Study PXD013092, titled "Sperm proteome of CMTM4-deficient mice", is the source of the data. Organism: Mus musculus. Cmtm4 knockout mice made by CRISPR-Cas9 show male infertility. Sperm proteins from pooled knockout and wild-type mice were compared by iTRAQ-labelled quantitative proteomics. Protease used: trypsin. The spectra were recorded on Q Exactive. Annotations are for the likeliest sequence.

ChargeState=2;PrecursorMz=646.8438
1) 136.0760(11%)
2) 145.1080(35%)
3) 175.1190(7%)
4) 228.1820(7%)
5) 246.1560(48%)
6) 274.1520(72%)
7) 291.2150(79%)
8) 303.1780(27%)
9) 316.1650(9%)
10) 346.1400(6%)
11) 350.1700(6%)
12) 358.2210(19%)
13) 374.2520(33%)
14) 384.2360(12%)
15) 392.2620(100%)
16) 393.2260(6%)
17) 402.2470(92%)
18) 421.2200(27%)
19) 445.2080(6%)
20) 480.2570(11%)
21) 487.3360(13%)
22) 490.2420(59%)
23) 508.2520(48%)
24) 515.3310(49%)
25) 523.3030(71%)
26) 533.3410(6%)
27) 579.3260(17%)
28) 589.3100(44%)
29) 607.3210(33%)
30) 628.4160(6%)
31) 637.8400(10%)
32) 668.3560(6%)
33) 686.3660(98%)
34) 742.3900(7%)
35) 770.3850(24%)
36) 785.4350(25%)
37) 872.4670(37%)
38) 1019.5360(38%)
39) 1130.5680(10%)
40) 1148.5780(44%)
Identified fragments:
- 291.2150: y1
- 392.2620: y2
- 523.3030: y3
- 686.3660: y4
- 785.4350: y5
- 872.4670: y6
- 1019.5360: y7
- 274.1520: b1
- 421.2200: b2
- 508.2520: b3
- 607.3210: b4
- 770.3850: b5
- 374.2520: y2-H2O
- 668.3560: y4-H2O
- 490.2420: b3-H2O
- 589.3100: b4-H2O
- 246.1560: a1
- 480.2570: a3
- 579.3260: a4
- 742.3900: a5
- 637.8400: precursor-H2O(2+)
- 350.1700: int SVY
- 136.0760: Imm-Y
- 145.1080: tag ion
Potential peptides:
* [+144.1021]-EFSVYMTK[+144.1021], very high, 99%
Modifications: an iTRAQ 4-plex tag on the N-terminus and an iTRAQ 4-plex tag on K8
Calculated mass: 1291.6726 Da
Precursor mass error: +0.3 ppm
Explained intensity: 75%
Backbone bonds with an ion: 7 of 7
Protein: Aspartate aminotransferase, mitochondrial (Got2, P05202)
Residues: 397-404
Taxon: Mus musculus
Stretches of unproven order: none